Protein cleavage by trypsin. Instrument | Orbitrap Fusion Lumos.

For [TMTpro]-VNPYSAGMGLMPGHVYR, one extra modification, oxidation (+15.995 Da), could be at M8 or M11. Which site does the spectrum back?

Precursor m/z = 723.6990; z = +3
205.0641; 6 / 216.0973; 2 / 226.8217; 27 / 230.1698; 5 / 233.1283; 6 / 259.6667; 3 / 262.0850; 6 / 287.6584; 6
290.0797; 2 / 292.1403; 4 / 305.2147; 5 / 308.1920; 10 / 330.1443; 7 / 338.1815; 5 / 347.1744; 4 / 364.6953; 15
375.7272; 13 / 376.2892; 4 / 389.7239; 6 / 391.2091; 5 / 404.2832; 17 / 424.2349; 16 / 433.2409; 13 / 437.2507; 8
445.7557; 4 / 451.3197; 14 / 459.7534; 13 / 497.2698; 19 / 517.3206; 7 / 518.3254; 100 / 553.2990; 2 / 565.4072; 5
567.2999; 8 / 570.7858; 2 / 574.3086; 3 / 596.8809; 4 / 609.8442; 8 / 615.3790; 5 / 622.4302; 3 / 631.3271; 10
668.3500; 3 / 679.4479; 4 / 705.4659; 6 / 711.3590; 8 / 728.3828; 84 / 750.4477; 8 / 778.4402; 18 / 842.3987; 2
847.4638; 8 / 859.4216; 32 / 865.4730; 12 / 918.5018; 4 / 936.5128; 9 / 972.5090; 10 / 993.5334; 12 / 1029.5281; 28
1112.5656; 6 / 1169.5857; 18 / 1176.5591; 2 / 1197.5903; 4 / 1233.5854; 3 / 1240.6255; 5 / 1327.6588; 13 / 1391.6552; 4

Result: site M8, [TMTpro]-VNPYSAGM[Oxidation]GLMPGHVYR. M8, not M11, is consistent with y7 at 859.4216, y8 at 972.5090 and y9 at 1029.5281.

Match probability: 99%
Fragment annotation: 338.1815 (y2), 437.2507 (y3), 574.3086 (y4), 287.6584 (y4²⁺), 631.3271 (y5), 728.3828 (y6), 364.6953 (y6²⁺), 859.4216 (y7), 972.5090 (y8), 1029.5281 (y9), 1176.5591 (y10), 1233.5854 (y11), 1391.6552 (y13), 404.2832 (b1), 518.3254 (b2), 615.3790 (b3), 778.4402 (b4), 865.4730 (b5), 936.5128 (b6), 993.5334 (b7), 1197.5903 (b9), 711.3590 (y6-NH3), 842.3987 (y7-NH3), 1112.5656 (y10-CH4SO), 1240.6255 (y12-CH4SO), 1327.6588 (y13-CH4SO), 847.4638 (b5-H2O), 918.5018 (b6-H2O), 376.2892 (a1), 750.4477 (a4), 1169.5857 (a9), 205.0641 (GM[Oxidation] internal), 216.0973 (SAG internal), 262.0850 (GM[Oxidation]G internal), 292.1403 (PGH internal), 391.2091 (PGHV internal), 305.2147 (tag ion)